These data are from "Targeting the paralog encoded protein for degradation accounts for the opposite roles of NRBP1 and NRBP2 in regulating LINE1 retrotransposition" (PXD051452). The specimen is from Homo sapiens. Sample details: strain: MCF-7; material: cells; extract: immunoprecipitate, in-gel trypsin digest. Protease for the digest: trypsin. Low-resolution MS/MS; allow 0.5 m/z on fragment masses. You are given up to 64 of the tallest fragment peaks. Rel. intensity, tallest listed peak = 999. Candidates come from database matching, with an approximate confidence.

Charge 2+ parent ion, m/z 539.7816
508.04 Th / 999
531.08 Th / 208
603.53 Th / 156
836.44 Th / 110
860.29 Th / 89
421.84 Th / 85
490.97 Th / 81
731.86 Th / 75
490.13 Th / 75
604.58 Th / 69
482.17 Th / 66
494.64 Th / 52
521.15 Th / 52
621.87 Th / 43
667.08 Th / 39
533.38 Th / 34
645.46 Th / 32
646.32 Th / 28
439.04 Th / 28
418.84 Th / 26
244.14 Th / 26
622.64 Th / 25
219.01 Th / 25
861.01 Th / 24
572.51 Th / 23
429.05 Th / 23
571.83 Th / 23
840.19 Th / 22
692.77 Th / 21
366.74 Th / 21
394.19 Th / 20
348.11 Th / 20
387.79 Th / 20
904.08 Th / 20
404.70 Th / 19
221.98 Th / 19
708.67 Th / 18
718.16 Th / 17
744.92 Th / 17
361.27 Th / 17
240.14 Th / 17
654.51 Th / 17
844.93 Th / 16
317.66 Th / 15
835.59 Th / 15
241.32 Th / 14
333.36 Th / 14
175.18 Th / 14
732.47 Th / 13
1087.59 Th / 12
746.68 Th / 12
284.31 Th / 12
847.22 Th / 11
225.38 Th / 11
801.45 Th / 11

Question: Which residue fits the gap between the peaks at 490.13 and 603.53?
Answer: The distance between the peaks is 113.40, which fits the residue mass of leucine or isoleucine (L/I), 113.08.

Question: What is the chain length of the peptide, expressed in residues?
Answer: Residue count: 9.

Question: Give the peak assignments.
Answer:
m/z 490.13: y4+
m/z 603.53: y5+ +L
m/z 860.29: y7+ +EK
m/z 219.01: b2+ +AM[+15.9949]
m/z 348.11: b3+ +E
m/z 421.84: y7-H2O++
m/z 604.58: y5+ iso1

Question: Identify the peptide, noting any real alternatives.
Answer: AM[+15.9949]EKLESVR
P(correct): 99%

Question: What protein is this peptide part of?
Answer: Structural maintenance of chromosomes protein 1A (SMC1A, Q14683), residues 1027 to 1035.